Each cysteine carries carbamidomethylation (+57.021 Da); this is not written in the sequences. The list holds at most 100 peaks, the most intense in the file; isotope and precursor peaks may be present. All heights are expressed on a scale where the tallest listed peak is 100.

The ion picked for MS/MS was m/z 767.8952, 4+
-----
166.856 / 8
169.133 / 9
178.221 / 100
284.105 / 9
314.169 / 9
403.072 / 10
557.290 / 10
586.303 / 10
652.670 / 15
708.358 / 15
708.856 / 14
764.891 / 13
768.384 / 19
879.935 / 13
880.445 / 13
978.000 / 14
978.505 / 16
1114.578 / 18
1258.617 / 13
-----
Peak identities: 557.290 b6; 708.358 y13^2; 708.856 y13^2+i; 764.891 y14^2; 879.935 y16^2; 978.000 y18^2; 978.505 y18^2+i; 1114.578 b10
First choice: GLGSELK(+114.04)DSIPVTELSASGPFESHDLLR
P(correct): 60%
Precursor neutral mass: 3067.552 Da

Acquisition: The sample derives from Homo sapiens. Conditions of this sample: strain: HEK293T; material: cells; genotype: mysterin RING finger and ATPase mutant (H4014N/K2426A/K2775A) overexpression; extract: K-ε-GG ubiquitin remnant peptide enrichment. Protease for the digest: trypsin. Mass spectrometer Orbitrap Fusion Lumos, fragmentation HCD.